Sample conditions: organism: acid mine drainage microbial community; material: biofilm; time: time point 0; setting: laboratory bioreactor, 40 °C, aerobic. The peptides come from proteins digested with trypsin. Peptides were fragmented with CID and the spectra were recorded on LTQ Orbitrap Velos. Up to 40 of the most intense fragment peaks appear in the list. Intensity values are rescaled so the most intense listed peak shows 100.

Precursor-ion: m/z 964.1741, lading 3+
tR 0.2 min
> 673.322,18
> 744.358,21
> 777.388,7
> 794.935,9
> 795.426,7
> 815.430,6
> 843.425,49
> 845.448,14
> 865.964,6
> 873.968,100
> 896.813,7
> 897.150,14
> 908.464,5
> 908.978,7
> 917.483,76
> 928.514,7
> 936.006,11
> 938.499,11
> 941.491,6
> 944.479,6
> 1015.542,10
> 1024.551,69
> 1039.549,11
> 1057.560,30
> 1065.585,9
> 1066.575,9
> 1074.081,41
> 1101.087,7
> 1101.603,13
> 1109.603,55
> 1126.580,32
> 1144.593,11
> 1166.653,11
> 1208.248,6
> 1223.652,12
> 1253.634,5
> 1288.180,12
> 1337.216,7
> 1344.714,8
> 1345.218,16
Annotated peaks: 673.32 [b6], 744.36 [b7], 794.94 [y14^2+], 815.43 [a8], 843.43 [b8], 873.97 [y16^2+], 896.81 [y25^3+], 897.15 [y25^3+ isotope], 908.98 [y17-17^2+], 917.48 [y17^2+], 938.50 [b9-18], 1015.54 [y19-18^2+], 1024.55 [y19^2+], 1039.55 [b10-18], 1057.56 [b10], 1074.08 [y20^2+], 1101.09 [y21-17^2+], 1109.60 [y21^2+], 1126.58 [b11-18], 1144.59 [b11], 1223.65 [y23^2+], 1288.18 [y24^2+], 1344.71 [y25^2+], 1345.22 [y25^2+ isotope]
Call: AMLEDIAVLTSGTM(ox)IAEDLGLKLENVK, probable
Modifications: oxidation on M14
Formula: C125H216N30O43S2
Error: -2.6 ppm
Backbone bonds with an ion: 9 of 26
Residues whose order the peaks leave open: A1-M2, D5-I6, L9-T10, G12-T13, M14-K27